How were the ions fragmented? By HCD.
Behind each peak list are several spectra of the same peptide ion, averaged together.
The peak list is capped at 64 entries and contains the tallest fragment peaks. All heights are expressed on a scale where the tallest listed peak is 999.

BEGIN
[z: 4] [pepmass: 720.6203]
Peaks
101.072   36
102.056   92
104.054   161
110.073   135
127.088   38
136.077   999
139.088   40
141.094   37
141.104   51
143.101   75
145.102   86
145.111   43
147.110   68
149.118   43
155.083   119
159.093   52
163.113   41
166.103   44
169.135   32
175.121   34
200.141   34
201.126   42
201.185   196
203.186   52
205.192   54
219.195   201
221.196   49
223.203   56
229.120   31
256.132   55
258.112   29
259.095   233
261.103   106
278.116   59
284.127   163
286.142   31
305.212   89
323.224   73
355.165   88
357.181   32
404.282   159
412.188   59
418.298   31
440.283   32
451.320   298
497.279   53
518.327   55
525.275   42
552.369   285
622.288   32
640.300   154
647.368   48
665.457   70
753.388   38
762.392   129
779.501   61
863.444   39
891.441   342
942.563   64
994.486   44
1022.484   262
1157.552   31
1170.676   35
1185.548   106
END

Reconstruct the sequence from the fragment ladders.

Precursor neutral mass is 2878.452 Da (m/z 720.6203, charge state 4+).

y ions: C-terminus first, starting mass water plus a proton (19.018):
y1 451.320: +432.302 = K(+304.21)
y2 552.369: +101.049 = T
y3 665.457: +113.088 = L/I
y4 779.501: +114.044 = N
y5 942.563: +163.062 = Y
y7 1170.676: +228.113 = a gap consistent with D + L/I, or E + V, or M + P
From the last y ion to the whole peptide (MH+): 1708.78 = an unassigned stretch

b ladder, starting at 1.007 for a proton, read from the N-terminus:
b1 404.282: +403.275 = V with the terminal +304.21
b2 518.327: +114.045 = N
b3 647.368: +129.041 = E
b4 762.392: +115.024 = D
b5 891.441: +129.049 = E
b6 1022.484: +131.043 = M
b7 1185.548: +163.064 = Y

Between the cleavages of b 1185.548 and y 1170.676, by the precursor mass: 524.24 = an unassigned stretch

Combined: (itraq8)-VNEDEMY<gap 524.24><gap 228.113>YNLTK(itraq8). These steps give only the mass of each gap. Read L as L or I.

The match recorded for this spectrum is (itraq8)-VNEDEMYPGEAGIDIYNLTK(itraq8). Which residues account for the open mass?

524.24 = PGEAGI (calculated 524.259)
228.113 = DI (calculated 228.111)
The whole peptide comes to 2878.452 Da, against 2878.452 measured.

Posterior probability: 99%
Identified fragments: 102.056 -> Imm-E, 104.054 -> Imm-M, 127.088 -> PG-CO internal, 136.077 -> Imm-Y, 155.083 -> PG internal, 201.126 -> ID-CO internal, 229.120 -> ID internal, 258.112 -> GEA internal, 278.116 -> YN internal, 284.127 -> PGE internal, 286.142 -> GID internal, 305.212 -> cleaved tag, 355.165 -> PGEA internal, 357.181 -> AGID internal, 404.282 -> b1, 412.188 -> PGEAG internal, 451.320 -> y1, 518.327 -> b2, 525.275 -> PGEAGI internal, 552.369 -> y2, 647.368 -> b3, 665.457 -> y3, 762.392 -> b4, 779.501 -> y4, 863.444 -> a5, 891.441 -> b5, 942.563 -> y5, 994.486 -> a6, 1022.484 -> b6, 1157.552 -> a7, 1170.676 -> y7, 1185.548 -> b7